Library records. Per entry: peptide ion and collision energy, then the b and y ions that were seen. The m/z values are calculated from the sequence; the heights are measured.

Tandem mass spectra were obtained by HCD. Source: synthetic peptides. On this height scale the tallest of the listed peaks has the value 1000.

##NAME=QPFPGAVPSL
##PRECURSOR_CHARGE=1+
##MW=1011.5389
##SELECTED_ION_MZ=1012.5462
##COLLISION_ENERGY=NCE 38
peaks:
219.134 -> 109 [y2]; 226.119 -> 1000 [b2]; 316.187 -> 435 [y3]; 373.187 -> 470 [b3]; 415.255 -> 42 [y4]; 470.240 -> 70 [b4]; 598.298 -> 33 [b6]; 640.366 -> 33 [y7];
881.452 -> 52 [b9]
//

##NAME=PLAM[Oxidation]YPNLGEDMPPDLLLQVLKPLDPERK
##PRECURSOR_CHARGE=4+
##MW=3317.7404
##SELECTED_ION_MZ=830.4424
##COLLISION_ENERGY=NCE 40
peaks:
147.113 -> 258 [y1]; 211.144 -> 524 [b2]; 282.181 -> 362 [b3]; 303.214 -> 66 [y2]; 427.740 -> 50 [y7(2+)]; 429.217 -> 188 [b4]; 529.309 -> 1000 [y4]; 592.280 -> 204 [b5];
644.336 -> 84 [y5]; 803.376 -> 122 [b7]; 854.473 -> 479 [y7]; 937.559 -> 61 [y16(2+)]; 973.481 -> 68 [b9]; 982.568 -> 134 [y8]; 986.086 -> 185 [y17(2+)]; 1095.652 -> 80 [y9];
1194.720 -> 68 [y10]; 1217.551 -> 68 [b11]; 1322.779 -> 63 [y11]
//

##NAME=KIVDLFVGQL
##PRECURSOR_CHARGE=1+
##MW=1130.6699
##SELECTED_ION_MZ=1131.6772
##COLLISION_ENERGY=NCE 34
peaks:
132.102 -> 7 [y1]; 242.186 -> 100 [b2]; 260.160 -> 73 [y2]; 317.182 -> 108 [y3]; 341.255 -> 411 [b3]; 416.250 -> 106 [y4]; 456.282 -> 631 [b4]; 563.319 -> 68 [y5];
569.366 -> 680 [b5]; 676.403 -> 59 [y6]; 716.434 -> 1000 [b6]; 791.430 -> 14 [y7]; 815.503 -> 875 [b7]; 872.524 -> 203 [b8]; 1000.583 -> 232 [b9]
//

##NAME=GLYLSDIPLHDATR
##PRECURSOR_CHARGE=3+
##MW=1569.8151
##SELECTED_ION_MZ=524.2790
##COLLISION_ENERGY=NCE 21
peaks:
171.113 -> 133 [b2]; 175.119 -> 4 [y1]; 276.167 -> 2 [y2]; 300.148 -> 6 [y5(2+)]; 334.176 -> 270 [b3]; 347.204 -> 8 [y3]; 405.217 -> 161 [y7(2+)]; 447.260 -> 58 [b4];
461.759 -> 136 [y8(2+)]; 519.272 -> 129 [y9(2+)]; 534.292 -> 22 [b5]; 562.788 -> 1000 [y10(2+)]; 599.290 -> 16 [y5]; 619.330 -> 691 [y11(2+)]; 649.319 -> 7 [b6]; 700.862 -> 715 [y12(2+)];
712.374 -> 8 [y6]; 762.403 -> 6 [b7]; 809.426 -> 109 [y7]; 922.510 -> 4 [y8]; 1037.537 -> 2 [y9]; 1124.569 -> 10 [y10]
//

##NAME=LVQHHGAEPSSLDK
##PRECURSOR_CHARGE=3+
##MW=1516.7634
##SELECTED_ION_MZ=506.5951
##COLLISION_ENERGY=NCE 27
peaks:
147.113 -> 191 [y1]; 213.160 -> 345 [b2]; 262.140 -> 158 [y2]; 308.172 -> 37 [b5(2+)]; 323.674 -> 341 [y6(2+)]; 336.682 -> 111 [b6(2+)]; 341.218 -> 39 [b3]; 372.201 -> 187 [b7(2+)];
375.224 -> 44 [y3]; 423.714 -> 13 [y8(2+)]; 436.722 -> 610 [b8(2+)]; 462.256 -> 91 [y4]; 478.277 -> 18 [b4]; 485.249 -> 60 [b9(2+)]; 520.754 -> 313 [y10(2+)]; 528.765 -> 36 [b10(2+)];
549.288 -> 114 [y5]; 572.281 -> 91 [b11(2+)]; 589.283 -> 457 [y11(2+)]; 615.336 -> 103 [b5]; 628.823 -> 17 [b12(2+)]; 646.341 -> 855 [y6]; 653.313 -> 1000 [y12(2+)]; 686.336 -> 163 [b13(2+)];
702.847 -> 885 [y13(2+)]; 743.395 -> 59 [b7]; 775.383 -> 106 [y7]; 846.420 -> 68 [y8]; 872.437 -> 209 [b8]; 903.442 -> 277 [y9]; 1040.501 -> 299 [y10]; 1177.560 -> 17 [y11]
//

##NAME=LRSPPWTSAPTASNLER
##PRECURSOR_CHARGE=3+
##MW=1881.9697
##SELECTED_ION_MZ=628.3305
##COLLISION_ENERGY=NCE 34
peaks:
175.119 -> 145 [y1]; 227.642 -> 46 [b4(2+)]; 270.192 -> 32 [b2]; 276.169 -> 57 [b5(2+)]; 304.162 -> 30 [y2]; 357.224 -> 32 [b3]; 369.208 -> 80 [b6(2+)]; 395.706 -> 21 [y7(2+)];
417.246 -> 20 [y3]; 419.732 -> 59 [b7(2+)]; 444.233 -> 266 [y8(2+)]; 463.248 -> 17 [b8(2+)]; 479.751 -> 16 [y9(2+)]; 531.289 -> 35 [y4]; 618.321 -> 139 [y5]; 689.358 -> 236 [y6];
737.409 -> 178 [b6]; 790.405 -> 256 [y7]; 790.415 -> 256 [b15(2+)]; 838.457 -> 42 [b7]; 885.450 -> 21 [y16(2+)]; 887.458 -> 1000 [y8]; 925.489 -> 63 [b8]; 958.495 -> 55 [y9];
996.526 -> 162 [b9]; 1045.527 -> 94 [y10]; 1146.575 -> 20 [y11]
//